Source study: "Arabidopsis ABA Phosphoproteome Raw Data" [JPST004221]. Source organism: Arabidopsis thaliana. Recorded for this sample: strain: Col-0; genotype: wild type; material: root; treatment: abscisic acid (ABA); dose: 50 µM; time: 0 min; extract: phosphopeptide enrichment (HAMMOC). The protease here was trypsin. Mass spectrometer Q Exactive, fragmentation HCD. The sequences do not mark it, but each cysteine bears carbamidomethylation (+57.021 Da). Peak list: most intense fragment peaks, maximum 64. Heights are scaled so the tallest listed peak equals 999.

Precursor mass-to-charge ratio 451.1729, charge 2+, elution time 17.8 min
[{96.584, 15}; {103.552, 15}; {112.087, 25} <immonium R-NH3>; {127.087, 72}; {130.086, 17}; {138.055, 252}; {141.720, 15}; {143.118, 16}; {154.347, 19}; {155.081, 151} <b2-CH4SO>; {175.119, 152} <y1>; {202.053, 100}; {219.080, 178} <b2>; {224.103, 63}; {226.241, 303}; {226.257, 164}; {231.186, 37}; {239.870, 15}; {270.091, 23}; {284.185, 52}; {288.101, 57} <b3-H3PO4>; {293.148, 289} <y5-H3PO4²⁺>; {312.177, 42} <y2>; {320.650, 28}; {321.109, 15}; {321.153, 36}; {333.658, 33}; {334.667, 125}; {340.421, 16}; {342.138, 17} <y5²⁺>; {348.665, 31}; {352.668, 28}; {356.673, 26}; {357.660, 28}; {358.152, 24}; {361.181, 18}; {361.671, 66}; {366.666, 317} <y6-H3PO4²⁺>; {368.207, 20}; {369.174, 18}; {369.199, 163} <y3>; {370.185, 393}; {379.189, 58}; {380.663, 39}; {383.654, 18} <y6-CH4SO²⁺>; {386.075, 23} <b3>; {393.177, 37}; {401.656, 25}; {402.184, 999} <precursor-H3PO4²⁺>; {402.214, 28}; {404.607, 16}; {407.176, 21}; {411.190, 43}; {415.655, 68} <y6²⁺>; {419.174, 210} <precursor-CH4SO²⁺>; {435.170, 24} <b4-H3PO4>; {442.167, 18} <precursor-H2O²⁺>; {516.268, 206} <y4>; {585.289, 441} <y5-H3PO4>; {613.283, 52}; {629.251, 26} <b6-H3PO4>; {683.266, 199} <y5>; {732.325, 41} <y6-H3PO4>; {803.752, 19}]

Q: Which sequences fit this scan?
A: AM[Oxidation]S[Phospho]FGHR
Certainty: firm, 99%

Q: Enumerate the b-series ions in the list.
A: b2 and b3.

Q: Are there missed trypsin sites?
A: No missed cleavages.